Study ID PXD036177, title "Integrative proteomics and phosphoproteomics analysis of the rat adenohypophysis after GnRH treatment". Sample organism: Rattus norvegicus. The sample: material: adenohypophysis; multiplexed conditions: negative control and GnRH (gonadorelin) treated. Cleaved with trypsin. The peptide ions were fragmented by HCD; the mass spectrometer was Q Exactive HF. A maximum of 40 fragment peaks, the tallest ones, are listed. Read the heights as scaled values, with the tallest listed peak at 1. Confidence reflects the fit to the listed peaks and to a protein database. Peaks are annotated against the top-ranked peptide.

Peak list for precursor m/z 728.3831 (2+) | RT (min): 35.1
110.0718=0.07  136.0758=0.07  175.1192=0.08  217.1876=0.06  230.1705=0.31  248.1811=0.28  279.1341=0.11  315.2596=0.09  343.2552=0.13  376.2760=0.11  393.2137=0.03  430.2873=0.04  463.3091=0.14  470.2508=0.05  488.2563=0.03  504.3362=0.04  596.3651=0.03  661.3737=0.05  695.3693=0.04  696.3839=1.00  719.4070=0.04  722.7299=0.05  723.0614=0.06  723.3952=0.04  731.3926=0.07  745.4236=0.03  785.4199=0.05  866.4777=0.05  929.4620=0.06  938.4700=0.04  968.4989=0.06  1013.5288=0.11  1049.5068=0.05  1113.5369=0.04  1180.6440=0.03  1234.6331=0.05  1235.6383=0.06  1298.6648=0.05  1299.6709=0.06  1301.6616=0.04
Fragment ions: [(696.38, "prec-CH4SO++"), (230.17, "intact tag"), (463.31, "y(2)"), (343.26, "b(1)"), (376.28, "y(1)"), (315.26, "a(1)"), (731.39, "b(4)"), (929.46, "b(6)-CH4SO"), (661.37, "y(4)-CH4SO"), (1049.51, "y(7)-CH4SO"), (430.29, "b(2)")]
Suggested sequence: (+229.16)-ISWDM(+15.99)DSK(+229.16)
Certainty: 0.99
Modifications: a TMT 6/10/11-plex tag on the N-terminus, oxidation on M5 and a TMT 6/10/11-plex tag on K8
Molecular formula: C58[13C]8H104N12[15N]2O20S
Calculated mass: 1454.7481 Da
Mass error: +2.4 ppm
Explained intensity: 54%
Backbone bonds with an ion: 5 of 7
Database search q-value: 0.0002
Order not fixed by the main ion series: W3-D4, M5-D6